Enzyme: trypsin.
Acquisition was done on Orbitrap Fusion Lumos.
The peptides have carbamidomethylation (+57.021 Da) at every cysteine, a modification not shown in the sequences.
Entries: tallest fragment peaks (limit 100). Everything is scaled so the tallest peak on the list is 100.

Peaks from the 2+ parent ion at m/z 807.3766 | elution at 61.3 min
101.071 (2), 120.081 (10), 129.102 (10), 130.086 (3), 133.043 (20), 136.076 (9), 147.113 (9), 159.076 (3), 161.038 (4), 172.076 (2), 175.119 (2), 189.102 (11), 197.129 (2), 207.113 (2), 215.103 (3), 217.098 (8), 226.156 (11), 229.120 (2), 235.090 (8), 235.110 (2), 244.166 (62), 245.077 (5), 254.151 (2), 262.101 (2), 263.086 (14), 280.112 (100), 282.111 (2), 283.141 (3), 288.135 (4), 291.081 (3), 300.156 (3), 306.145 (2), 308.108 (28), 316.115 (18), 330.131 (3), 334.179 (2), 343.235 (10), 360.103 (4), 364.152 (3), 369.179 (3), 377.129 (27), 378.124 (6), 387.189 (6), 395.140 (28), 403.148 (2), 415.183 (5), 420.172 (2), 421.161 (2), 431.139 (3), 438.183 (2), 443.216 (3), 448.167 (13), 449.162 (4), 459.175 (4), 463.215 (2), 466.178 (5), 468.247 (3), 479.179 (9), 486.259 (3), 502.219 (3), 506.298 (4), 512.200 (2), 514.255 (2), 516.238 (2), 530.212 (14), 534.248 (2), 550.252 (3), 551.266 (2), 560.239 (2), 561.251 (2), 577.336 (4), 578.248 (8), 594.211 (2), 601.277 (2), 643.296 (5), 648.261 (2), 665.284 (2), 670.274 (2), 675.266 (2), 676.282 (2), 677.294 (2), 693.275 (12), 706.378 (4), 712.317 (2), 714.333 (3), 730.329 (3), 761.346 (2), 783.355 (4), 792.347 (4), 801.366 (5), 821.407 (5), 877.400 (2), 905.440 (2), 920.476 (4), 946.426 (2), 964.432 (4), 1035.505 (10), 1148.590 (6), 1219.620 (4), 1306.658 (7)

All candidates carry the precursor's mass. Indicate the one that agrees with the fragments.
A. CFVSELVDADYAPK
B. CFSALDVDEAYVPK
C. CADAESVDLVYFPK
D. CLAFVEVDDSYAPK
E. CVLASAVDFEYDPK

Choice B (CFSALDVDEAYVPK). Count of matched b and y ions: 4 for A, 15 for B, 2 for C, 2 for D and 2 for E.

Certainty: 99%
Fragment assignments:
280.112: a2+
244.166: y2+
395.140: b3+
308.108: b2+
377.129: b3-H2O+
133.043: a1+
316.115: internal DEA
448.167: b4-H2O+
226.156: y2-H2O+
1035.505: y9+
129.102: y1-H2O+
343.235: y3+
120.081: Imm-F
147.113: y1+
136.076: Imm-Y
479.179: internal DEAY
217.098: internal FS-H2O
1306.658: y12+
1148.590: y10+
387.189: internal SALD
245.077: internal DE
821.407: y7+
415.183: internal VDEA
466.178: b4+
459.175: internal DVDE
1219.620: y11+
506.298: y4+
288.135: internal FSA-H2O
706.378: y6+
920.476: y8+
577.336: y5+
159.076: internal SA
443.216: internal LDVD
130.086: y1-NH3+
330.131: internal DVD
364.152: internal EAY
215.103: internal DV
300.156: internal ALD
676.282: b6-H2O+
561.251: b5-H2O+
197.129: internal VP
207.113: internal FS-CO
438.183: a4+
229.120: internal LD
235.110: internal FS
306.145: internal FSA
334.179: internal AYV